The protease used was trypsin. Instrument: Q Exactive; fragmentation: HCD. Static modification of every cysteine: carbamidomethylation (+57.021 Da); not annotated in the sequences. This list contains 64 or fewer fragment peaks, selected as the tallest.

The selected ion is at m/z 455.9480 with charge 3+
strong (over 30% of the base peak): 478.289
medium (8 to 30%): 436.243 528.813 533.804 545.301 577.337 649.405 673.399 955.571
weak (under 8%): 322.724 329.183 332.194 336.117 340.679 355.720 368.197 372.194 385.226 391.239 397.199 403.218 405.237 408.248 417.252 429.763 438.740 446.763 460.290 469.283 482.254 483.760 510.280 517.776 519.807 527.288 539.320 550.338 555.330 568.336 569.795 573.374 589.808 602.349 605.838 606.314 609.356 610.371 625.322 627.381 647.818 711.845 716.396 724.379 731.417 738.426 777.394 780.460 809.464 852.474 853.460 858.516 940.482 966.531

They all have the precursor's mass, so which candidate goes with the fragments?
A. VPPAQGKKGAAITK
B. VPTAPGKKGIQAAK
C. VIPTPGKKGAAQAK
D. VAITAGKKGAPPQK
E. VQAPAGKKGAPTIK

Choice C, VIPTPGKKGAAQAK.

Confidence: 99%
Peak labels:
- 329.183: y3-NH3
- 385.226: y12 3+
- 417.252: y4
- 429.763: y9 2+
- 478.289: y10 2+
- 519.807: y11-H2O 2+
- 528.813: y11 2+
- 545.301: y6
- 568.336: y12-H2O 2+
- 577.337: y12 2+
- 673.399: y7
- 858.516: y9
- 955.571: y10